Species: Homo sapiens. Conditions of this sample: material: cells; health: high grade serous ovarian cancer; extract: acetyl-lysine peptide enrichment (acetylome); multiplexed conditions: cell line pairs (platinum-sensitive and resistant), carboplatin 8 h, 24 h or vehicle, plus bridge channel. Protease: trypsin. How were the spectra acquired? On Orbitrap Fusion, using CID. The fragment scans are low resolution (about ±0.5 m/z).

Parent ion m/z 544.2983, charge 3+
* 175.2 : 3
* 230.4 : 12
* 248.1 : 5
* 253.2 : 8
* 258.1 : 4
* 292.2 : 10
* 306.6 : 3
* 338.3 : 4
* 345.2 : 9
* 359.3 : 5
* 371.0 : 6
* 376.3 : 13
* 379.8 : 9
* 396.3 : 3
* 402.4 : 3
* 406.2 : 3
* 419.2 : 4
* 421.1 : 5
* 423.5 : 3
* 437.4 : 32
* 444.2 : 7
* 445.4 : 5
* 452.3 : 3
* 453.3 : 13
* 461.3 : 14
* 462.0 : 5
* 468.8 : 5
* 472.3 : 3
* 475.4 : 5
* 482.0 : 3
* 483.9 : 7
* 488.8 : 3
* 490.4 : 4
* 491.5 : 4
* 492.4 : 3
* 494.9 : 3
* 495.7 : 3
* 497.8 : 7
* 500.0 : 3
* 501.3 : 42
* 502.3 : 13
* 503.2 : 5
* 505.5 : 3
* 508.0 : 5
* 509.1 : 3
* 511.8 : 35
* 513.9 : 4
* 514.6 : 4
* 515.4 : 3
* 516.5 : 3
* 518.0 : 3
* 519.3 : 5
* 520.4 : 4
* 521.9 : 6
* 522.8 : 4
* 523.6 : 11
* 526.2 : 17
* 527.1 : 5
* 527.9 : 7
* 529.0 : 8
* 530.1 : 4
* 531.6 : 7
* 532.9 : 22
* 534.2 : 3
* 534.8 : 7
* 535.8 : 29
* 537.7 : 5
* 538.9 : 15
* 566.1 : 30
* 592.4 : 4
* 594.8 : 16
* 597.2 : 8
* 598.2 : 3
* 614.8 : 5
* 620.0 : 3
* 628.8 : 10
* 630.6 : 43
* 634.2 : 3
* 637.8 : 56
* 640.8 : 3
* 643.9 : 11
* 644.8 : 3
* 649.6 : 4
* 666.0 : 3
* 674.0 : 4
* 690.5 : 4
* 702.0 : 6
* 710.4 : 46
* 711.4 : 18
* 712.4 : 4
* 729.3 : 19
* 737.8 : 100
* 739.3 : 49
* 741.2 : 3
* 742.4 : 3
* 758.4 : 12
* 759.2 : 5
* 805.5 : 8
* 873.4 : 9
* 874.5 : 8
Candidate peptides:
1) [TMT6plex]-GFYIYQEGVK[Acetyl]R | 99%
Modifications: a TMT 6/10/11-plex tag on the N-terminus and acetylation on K10
Chemical formula: C74[13C]4H116N17[15N]O20
Mass error: +0.8 ppm
Protein match: Trifunctional enzyme subunit alpha, mitochondrial (HADHA, P40939)
Taxon: Homo sapiens
Residues whose order the peaks leave open: G1-I4
Peak labels: 175.2 (y1), 345.2 (y2), 379.8 (y6++), 437.4 (b5++), 444.2 (y3), 461.3 (y7++), 501.3 (y4), 502.3 (y4 13C), 566.1 (b7++), 594.8 (b8++), 630.6 (y5), 643.9 (b9++), 710.4 (b4), 711.4 (b4 13C), 729.3 (b10++), 758.4 (y6), 759.2 (y6 13C), 873.4 (b5)